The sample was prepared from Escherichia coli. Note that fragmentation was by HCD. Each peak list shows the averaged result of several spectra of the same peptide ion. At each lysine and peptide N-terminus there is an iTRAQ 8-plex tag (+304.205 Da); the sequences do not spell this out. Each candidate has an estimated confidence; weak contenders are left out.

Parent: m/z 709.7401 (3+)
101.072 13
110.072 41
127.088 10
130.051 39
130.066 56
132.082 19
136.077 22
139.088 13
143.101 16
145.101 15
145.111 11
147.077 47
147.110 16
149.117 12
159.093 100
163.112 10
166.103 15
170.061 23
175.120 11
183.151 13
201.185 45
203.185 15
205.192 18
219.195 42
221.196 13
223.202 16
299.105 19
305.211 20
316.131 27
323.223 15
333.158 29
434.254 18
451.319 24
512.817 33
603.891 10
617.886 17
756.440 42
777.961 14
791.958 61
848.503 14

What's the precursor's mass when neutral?
2126.198 Da, from (m/z − 1.00728) × 3.

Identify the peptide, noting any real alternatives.
ETGKPIYNAIVWQ
Estimated confidence: high

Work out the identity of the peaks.
101.072,immonium Q
130.051,y1-NH3
136.077,immonium Y
147.077,y1
159.093,immonium W
305.211,intact tag
316.131,y2-NH3
333.158,y2
434.254,b1
512.817,b4++
617.886,b6++
756.440,b8++
791.958,b9++
848.503,b10++